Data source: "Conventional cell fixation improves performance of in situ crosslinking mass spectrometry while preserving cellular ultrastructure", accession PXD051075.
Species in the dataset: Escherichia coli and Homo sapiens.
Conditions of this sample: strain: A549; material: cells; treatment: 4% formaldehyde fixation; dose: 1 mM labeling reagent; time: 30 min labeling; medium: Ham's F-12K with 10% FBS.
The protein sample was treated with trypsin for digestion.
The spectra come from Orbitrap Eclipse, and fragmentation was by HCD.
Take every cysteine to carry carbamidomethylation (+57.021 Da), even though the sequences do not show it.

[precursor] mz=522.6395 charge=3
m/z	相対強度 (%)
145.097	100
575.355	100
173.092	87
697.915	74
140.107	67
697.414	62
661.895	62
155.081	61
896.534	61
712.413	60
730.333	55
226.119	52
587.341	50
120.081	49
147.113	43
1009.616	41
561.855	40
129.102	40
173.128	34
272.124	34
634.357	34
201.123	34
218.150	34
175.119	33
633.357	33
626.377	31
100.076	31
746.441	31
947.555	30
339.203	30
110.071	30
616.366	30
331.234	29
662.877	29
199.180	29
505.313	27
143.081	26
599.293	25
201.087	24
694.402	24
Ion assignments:
- 147.113: y1+
- 218.150: y2+
- 331.234: y3+
- 575.355: y5+
- 712.413: y6+
- 896.534: y7+
- 1009.616: y8+
- 505.313: y8++
- 561.855: y9++
- 626.377: y10++
- 661.895: y11++
- 697.414: y12++
- 173.092: b2+
- 129.102: y1-H2O+
- 201.123: y2-NH3+
- 155.081: b2-H2O+
- 226.119: b3-H2O+
- 145.097: a2+
- 143.081: int AA
- 201.087: int AE
- 272.124: int AAE
- 110.071: imm. H
- 120.081: imm. F
- 697.915: y12++ iso1
Candidates, best first:
#1 ATAAELLK(prop)HPFLAK (strong)
PTMs: propionylation on K8
Elemental formula: C74H120N18O19
Explained intensity: 68%
Cleavages seen: 11 of 13
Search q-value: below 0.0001
From protein: Serine/threonine-protein kinase PAK 4 (PAK4, O96013)
Protein positions: 561-574
Species: Homo sapiens
Stretches of unproven order: A1-T2, P10-F11